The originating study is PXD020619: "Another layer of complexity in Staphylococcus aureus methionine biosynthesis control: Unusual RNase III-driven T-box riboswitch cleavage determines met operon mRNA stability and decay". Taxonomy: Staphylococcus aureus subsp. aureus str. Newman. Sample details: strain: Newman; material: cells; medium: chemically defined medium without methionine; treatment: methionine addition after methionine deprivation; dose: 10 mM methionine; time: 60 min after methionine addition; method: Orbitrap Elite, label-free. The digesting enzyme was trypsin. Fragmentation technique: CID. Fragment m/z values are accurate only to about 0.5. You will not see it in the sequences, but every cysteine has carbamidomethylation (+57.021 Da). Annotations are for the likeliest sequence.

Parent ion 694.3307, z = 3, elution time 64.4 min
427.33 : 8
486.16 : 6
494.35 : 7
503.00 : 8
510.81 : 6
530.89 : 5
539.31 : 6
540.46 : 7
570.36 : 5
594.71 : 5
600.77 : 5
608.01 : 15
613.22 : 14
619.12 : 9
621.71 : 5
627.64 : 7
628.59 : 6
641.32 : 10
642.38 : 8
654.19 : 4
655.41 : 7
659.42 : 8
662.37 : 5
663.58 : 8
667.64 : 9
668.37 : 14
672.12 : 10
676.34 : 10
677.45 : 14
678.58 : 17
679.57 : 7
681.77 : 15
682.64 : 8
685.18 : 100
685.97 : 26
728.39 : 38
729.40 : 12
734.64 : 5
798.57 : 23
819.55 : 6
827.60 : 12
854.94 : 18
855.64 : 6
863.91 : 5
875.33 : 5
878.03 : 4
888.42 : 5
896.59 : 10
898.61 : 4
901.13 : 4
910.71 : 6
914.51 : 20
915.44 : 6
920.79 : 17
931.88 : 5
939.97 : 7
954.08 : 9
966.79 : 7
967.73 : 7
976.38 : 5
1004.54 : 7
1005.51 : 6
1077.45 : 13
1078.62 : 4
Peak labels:
427.33 → y3
540.46 → y4
641.32 → y5
827.60 → y7
914.51 → y8
1077.45 → y9
539.31 → y9++
798.57 → y14++
854.94 → y15++
613.22 → y16+++
1004.54 → b9
503.00 → b9++
896.59 → b16++
954.08 → b17++
668.37 → b12-H2O++ or y11-H2O++
677.45 → y11++ or b12++
728.39 → y6 or b7
915.44 → y8 M+1
1078.62 → y9 M+1
Likeliest peptide: M(+15.99)D(-18.01)KLGANFEYSVSTLHDR - highly likely
Formula: C90H137N25O30S
Protein's organism: Staphylococcus aureus
Neutral mass: 2079.970 Da
Stretches of unproven order: M1-D2, G5-E9, V12-S13